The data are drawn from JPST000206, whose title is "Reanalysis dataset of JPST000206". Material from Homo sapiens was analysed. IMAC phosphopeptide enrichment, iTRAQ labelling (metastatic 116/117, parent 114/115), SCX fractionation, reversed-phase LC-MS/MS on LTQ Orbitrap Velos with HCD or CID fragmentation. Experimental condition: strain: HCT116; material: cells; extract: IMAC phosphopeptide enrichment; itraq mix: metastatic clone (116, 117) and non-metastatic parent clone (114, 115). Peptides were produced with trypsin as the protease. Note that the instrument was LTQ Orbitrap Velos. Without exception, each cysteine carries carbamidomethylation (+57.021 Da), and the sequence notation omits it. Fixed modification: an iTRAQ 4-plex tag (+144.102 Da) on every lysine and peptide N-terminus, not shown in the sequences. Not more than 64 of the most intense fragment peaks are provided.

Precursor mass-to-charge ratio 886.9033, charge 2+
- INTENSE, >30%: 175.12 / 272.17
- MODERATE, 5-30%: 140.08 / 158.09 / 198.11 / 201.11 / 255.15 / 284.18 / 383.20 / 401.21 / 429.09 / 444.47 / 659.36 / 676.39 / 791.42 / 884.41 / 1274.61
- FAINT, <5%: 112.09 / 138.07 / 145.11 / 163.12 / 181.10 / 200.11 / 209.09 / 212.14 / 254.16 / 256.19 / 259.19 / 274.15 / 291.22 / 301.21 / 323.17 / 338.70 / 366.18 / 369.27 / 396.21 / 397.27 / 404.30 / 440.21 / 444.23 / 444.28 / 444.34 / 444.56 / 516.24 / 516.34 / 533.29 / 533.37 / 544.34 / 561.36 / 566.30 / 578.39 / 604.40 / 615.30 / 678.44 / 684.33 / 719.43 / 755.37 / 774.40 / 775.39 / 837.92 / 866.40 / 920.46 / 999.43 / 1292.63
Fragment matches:
mz,ion
175.12,y1
272.17,y2
401.21,y3
516.24,y4
301.21,b1
561.36,b3
676.39,b4
791.42,b5
920.46,b6
158.09,y1-NH3
254.16,y2-H2O
255.15,y2-NH3
383.20,y3-H2O
684.33,y6-H3PO4
755.37,y7-H3PO4
884.41,y8-H3PO4
999.43,y9-H3PO4
397.27,b2-NH3
544.34,b3-NH3
659.36,b4-NH3
774.40,b5-NH3
1274.61,b10-H3PO4
533.37,a3
837.92,precursor-H3PO4 2+
112.09,imm(R-NH3)
145.11,intact tag
775.39,b5-NH3 iso1
Possible sequences: {"RLFDDEAS[Phospho]VDEPR": "very strong, 99%"}
Formula: C69[13C]3H114N20[15N]O29P
Error: +1.2 ppm
Matched intensity: 68%
Backbone bonds with an ion: 9 of 12
Protein's organism: Homo sapiens
Precursor neutral mass: 1771.792 Da
Stretches of unproven order: L2-F3, A7-V9